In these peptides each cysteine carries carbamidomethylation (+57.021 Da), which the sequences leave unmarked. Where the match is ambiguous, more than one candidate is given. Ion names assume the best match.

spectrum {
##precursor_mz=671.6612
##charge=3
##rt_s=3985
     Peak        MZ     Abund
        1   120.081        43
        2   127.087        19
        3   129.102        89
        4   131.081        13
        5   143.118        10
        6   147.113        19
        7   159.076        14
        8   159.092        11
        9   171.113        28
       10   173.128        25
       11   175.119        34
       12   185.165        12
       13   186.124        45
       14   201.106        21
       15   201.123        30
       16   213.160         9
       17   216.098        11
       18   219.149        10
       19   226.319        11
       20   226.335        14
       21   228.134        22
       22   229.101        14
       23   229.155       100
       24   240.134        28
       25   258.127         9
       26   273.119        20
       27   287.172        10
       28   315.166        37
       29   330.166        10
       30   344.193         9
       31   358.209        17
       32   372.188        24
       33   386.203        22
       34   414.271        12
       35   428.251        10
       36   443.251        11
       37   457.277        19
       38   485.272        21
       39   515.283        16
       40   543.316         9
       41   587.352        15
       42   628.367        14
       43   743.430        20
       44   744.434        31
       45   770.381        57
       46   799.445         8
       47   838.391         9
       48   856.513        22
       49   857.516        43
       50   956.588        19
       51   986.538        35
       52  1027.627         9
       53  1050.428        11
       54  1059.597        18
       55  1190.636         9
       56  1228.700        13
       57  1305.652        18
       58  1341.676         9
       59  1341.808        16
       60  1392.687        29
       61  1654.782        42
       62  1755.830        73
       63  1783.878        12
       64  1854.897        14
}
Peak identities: 175.119 is y1 +R, 587.352 is y5, 986.538 is y9, 1305.652 is y12 +GFD, 1392.687 is y13 +S, 770.381 is y14^2+ +F, 1654.782 is y15 +D, 1755.830 is y16 +T, 1854.897 is y17 +V, 159.076 is b2 +GT, 240.134 is b3-H2O, 131.081 is a2, 120.081 is F immonium
Candidates, best first:
1. GTVTDFSGFDGRADAEVLR [firm]
Modifications: none
Formula: C86H133N25O31
Intensity explained: 29%
Backbone bonds with an ion: 9 of 18
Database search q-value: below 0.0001
Measured neutral mass: 2011.962 Da
Residues whose order the peaks leave open: G1-T2, G8-D10, G11-D14, A15-L18
Another precursor seems to contribute: LGGSAVISLEGKPL (2+), giving 171.113 is b2, 228.134 is b3, 229.155 is y2, 315.166 is b4, 386.203 is b5, 414.271 is y4, 485.272 is b6, 543.316 is y5, 743.430 is y7, 856.513 is y8

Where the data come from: The biological material was derived from Rattus norvegicus. Sample conditions: strain: Brown Norway; material: visual cortex. Proteins were subjected to digestion with trypsin. The experiment used Orbitrap Exploris 480 as its mass spectrometer.